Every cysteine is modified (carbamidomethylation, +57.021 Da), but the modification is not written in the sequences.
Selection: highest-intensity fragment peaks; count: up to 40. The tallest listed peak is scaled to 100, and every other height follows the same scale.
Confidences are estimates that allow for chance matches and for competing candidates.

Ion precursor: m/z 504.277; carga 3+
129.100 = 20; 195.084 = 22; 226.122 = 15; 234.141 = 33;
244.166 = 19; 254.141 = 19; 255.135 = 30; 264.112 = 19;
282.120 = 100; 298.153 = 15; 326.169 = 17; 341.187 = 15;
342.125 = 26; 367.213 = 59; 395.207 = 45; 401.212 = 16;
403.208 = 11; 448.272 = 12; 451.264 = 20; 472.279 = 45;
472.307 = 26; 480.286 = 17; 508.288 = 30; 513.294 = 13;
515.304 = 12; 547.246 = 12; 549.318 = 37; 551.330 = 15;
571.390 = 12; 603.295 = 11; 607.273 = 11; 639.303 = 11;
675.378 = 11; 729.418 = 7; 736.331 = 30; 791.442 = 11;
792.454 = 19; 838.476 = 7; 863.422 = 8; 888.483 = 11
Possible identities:
1. LSGHIPDELTTLSK (probable)
Modifications: none | Formula: C66H111N17O23 | Calculated monoisotopic mass: 1509.8039 Da | Matched intensity: 28% | Cleavages seen: 6 of 13 | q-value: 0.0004 | Order not shown by the fragments: L1-H4, P6-D7, E8-L9, T11-L12, S13-K14
Annotated peaks:
ion	m/z
y1-H2O+	129.10
y2+	234.14
int IPD	326.17
int PDE	342.13
b4+	395.21
y4+	448.27
a5+	480.29
b5+	508.29
y5+	549.32
y7+	791.44

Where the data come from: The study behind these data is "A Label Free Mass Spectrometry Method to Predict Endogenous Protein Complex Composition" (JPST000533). Source organism: Arabidopsis thaliana. Protein digestion was performed with trypsin.